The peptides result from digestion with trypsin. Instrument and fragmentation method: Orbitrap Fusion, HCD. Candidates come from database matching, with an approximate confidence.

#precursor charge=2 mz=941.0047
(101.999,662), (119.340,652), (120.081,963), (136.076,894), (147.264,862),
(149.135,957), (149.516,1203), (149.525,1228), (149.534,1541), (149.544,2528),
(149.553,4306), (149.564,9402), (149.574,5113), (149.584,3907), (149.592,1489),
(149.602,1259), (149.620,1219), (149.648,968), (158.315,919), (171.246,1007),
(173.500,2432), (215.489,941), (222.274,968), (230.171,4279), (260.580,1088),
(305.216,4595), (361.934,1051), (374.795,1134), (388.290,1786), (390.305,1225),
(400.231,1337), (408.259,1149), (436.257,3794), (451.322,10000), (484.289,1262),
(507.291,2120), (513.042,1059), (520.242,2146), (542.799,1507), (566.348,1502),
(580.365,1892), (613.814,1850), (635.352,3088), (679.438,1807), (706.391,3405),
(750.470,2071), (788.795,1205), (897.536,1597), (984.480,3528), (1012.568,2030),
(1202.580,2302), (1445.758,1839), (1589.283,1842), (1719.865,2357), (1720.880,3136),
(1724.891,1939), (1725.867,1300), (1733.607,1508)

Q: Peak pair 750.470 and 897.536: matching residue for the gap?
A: A residue mass of 147.068, that of phenylalanine (F), matches the observed gap of 147.066.

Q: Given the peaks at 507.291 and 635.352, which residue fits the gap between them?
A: The interval measures 128.061 and matches glutamine (Q), residue mass 128.059.

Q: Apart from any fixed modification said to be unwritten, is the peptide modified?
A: Yes, it bears a TMTpro tag on the N-terminus and a TMTpro tag on K11.

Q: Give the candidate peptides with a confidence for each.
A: [TMTpro]-MAQAYDFALDK[TMTpro]
Probability: 0.99
Competing matches: -

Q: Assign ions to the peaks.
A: 120.08 [imm. F], 136.08 [imm. Y], 305.22 [cleaved tag], 408.26 [a1], 436.26 [b1], 451.32 [y1], 507.29 [b2], 566.35 [y2], 635.35 [b3], 679.44 [y3], 706.39 [b4], 750.47 [y4], 897.54 [y5], 984.48 [b6], 1012.57 [y6], 1202.58 [b8], 1445.76 [y10]